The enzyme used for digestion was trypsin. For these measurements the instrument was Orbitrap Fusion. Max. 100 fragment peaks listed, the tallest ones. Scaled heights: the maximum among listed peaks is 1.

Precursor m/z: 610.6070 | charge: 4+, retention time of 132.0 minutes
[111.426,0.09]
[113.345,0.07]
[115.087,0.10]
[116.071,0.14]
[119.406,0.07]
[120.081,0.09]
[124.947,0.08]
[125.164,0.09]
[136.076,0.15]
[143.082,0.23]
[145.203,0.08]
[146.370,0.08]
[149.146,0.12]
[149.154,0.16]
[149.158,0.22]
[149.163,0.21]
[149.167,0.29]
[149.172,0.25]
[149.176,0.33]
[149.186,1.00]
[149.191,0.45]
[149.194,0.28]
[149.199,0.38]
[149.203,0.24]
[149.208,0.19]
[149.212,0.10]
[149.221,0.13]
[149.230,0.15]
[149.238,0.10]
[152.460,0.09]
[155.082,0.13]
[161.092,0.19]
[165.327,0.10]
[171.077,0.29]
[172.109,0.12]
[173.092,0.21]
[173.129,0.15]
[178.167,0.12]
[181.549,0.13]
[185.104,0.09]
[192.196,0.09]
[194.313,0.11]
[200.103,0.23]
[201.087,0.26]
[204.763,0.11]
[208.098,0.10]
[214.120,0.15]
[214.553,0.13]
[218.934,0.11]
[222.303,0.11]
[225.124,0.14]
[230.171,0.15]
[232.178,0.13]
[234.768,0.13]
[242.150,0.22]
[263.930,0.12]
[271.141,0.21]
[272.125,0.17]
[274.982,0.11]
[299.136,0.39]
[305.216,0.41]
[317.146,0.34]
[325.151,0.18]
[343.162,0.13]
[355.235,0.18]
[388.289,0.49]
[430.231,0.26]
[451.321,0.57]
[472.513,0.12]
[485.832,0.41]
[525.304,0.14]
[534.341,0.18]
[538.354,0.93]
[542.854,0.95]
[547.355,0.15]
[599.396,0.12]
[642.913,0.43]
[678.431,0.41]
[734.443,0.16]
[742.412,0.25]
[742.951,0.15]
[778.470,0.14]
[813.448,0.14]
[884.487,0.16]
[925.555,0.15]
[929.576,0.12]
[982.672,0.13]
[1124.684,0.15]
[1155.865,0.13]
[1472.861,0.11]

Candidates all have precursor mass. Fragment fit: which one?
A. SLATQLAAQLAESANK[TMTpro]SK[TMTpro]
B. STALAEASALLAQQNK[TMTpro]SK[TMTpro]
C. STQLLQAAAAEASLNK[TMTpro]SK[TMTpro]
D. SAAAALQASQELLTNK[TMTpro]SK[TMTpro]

(C)
Count the b and y ions that match: 6 for A, 4 for B, 14 for C and 4 for D.

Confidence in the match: 0.99
Peak annotations:
- 451.321: y1+
- 538.354: y2+
- 485.832: y3++
- 542.854: y4++
- 599.396: y5++
- 642.913: y6++
- 678.431: y7++
- 742.951: y8++
- 778.470: y9++
- 317.146: b3+
- 430.231: b4+
- 742.412: b7+
- 813.448: b8+
- 884.487: b9+
- 534.341: y4-NH3++
- 734.443: y8-NH3++
- 171.077: b2-H2O+
- 299.136: b3-H2O+
- 525.304: b5-H2O+
- 161.092: a2+
- 214.120: int AAA
- 271.141: int QAA
- 272.125: int AAE
- 343.162: int AAAE
- 355.235: int QLL
- 305.216: cleaved tag